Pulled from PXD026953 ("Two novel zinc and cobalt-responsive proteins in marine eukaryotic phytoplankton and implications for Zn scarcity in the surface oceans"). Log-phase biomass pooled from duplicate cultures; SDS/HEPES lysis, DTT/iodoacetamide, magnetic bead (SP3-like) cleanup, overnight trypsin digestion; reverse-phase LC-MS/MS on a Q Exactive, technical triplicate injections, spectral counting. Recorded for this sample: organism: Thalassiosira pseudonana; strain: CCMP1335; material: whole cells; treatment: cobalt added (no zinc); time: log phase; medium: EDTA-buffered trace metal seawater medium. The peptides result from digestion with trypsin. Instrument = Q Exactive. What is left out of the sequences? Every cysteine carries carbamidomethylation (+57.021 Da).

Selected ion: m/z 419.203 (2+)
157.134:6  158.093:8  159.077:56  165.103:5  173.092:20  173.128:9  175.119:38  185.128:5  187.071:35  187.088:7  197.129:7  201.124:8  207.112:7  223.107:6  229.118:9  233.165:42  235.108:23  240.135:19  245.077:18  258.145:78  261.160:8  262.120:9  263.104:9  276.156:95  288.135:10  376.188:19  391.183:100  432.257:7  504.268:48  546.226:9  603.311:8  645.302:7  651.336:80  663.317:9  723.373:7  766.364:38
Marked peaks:
mz,ion
276.156,y2
391.183,y3
504.268,y4
651.336,y5
766.364,y6
187.071,b2
258.145,y2-H2O
159.077,a2
201.124,int ID-CO
229.118,int ID
233.165,int FI-CO
235.108,int DF-CO
245.077,int DE
261.160,int FI
263.104,int DF
376.188,int DFI
Putative IDs:
1) ADFIDEK [0.99]
Modifications: none
Cleavages seen: 5 of 6
Protein: Mitochondrial pyruvate carrier (THAPSDRAFT_33919, B8BZL2)
Precursor neutral mass: 836.391 Da